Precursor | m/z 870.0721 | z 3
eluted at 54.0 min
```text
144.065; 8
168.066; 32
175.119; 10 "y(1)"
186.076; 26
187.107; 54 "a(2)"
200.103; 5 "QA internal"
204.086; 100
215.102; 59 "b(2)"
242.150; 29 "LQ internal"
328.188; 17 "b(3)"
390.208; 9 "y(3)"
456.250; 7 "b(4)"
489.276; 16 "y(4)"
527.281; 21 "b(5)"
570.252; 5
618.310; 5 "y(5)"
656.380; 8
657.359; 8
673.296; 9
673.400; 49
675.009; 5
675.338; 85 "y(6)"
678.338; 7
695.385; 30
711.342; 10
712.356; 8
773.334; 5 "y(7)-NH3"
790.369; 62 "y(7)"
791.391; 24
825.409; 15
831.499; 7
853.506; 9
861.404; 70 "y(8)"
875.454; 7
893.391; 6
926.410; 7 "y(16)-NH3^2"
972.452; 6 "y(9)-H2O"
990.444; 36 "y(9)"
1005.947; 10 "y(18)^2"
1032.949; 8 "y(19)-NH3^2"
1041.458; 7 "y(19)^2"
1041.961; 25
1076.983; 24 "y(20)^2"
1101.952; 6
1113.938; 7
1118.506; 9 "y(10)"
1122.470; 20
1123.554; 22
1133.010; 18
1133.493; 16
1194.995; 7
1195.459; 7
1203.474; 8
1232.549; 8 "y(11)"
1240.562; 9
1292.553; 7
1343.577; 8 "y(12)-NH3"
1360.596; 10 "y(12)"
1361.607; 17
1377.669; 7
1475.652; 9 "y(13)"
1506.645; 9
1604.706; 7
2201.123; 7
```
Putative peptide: DVLQAAAAQHQDQNQEAN[Deamidated]GEVQSR
Confidence in the match: 99%
Mods: deamidation on N18 | Formula: C104H166N36O43 | Mass error: +1.3 ppm | Matched intensity: 51% | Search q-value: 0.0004 | Organism: Rattus norvegicus | Measured neutral mass: 2607.194 Da

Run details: Organism(s): Rattus norvegicus. Recorded for this sample: material: beta cell line (insulinoma cells); extract: anti-FLAG co-immunoprecipitate, on-bead tryptic digest. Protein cleavage by trypsin. Spectra were acquired by HCD fragmentation; the instrument was Q Exactive.